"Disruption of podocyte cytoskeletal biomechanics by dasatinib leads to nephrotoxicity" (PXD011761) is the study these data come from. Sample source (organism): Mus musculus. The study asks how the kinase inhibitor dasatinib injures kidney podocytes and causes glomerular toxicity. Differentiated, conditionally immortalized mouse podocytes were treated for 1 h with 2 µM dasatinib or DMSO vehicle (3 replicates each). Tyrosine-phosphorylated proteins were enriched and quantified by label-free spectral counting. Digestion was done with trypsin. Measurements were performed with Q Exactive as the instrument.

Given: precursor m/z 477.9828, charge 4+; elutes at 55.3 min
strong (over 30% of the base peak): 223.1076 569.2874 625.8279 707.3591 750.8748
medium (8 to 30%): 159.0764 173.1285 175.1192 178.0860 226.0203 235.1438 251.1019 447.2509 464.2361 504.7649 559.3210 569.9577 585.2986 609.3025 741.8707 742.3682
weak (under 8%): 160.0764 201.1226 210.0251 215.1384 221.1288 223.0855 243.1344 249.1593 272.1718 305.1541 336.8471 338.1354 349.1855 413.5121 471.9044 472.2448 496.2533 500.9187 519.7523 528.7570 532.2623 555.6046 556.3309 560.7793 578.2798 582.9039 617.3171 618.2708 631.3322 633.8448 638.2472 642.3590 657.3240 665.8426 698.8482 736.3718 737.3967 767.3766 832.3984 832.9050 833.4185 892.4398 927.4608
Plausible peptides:
1. SASYSYLEDRKPYSSR [0.99]
PTMs: none | Theoretical neutral mass: 1907.9014 Da | Precursor mass error: +0.4 ppm | Explained intensity: 69% | From protein: Protein phosphatase 1 regulatory subunit 12A (Ppp1r12a, Q9DBR7) | Organism: Mus musculus | Neutral mass: 1907.902 Da | Order not fixed by the main ion series: S1-A2, P12-Y13
Peak assignments:
y1: 175.1192
y3: 349.1855
y5: 609.3025
y5++: 305.1541
y6: 737.3967
y7++: 447.2509
y8++: 504.7649
y8+++: 336.8471
y9++: 569.2874
y10++: 625.8279
y11++: 707.3591
y11+++: 471.9044
y12++: 750.8748
y12+++: 500.9187
y13++: 832.3984
b2: 159.0764
y8-NH3++: 496.2533
y9-NH3++: 560.7793
y10-NH3++: 617.3171
y11-NH3++: 698.8482
y12-H2O++: 741.8707
y12-NH3++: 742.3682
internal-LE-CO: 215.1384
internal-SY-CO: 223.1076
internal-LE: 243.1344
internal-SY: 251.1019
internal-SYS: 338.1354
y13++ isotope: 832.9050